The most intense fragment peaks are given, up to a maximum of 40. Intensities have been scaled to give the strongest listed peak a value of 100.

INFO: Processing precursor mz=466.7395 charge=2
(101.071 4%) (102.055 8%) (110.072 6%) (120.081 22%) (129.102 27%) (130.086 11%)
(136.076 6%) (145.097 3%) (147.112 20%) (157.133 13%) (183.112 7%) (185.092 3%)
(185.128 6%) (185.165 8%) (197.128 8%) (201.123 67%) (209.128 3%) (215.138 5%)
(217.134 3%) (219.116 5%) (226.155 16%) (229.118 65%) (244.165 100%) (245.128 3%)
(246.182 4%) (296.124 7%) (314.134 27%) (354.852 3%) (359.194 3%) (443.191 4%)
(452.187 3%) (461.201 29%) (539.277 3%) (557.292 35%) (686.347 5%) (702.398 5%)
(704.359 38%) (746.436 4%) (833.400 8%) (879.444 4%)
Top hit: VEFPTDPK (very strong, 99%)
Mods: none; Error: -0.7 ppm; Explained intensity: 83%; Bonds covered: 6 of 7; Protein match: Beta/gamma crystallin domain-containing protein 1 (CRYBG1, Q9Y4K1); Position in protein: 1620-1627; Protein's organism: Homo sapiens; Measured neutral mass: 931.464 Da; Residues the ladder does not order: P4-T5
Assigned peaks: 244.165 [y(2)] | 201.123 [a(2)] | 229.118 [b(2)] | 704.359 [y(6)] | 557.292 [y(5)] | 461.201 [internal FPTD] | 314.134 [internal PTD] | 129.102 [y(1)-H2O] | 120.081 [imm F] | 147.112 [y(1)] | 226.155 [y(2)-H2O] | 130.086 [y(1)-NH3] | 833.400 [y(7)] | 102.055 [imm E] | 296.124 [internal PTD-H2O] | 686.347 [y(6)-H2O] | 539.277 [y(5)-H2O] | 359.194 [y(3)] | 245.128 [internal FP] | 217.134 [internal FP-CO]

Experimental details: The sample was prepared from Homo sapiens. Sample conditions: material: colorectal tissue, microdissected cells (FFPE); clinical group: adenoma. The sample was digested using trypsin. These are HCD spectra.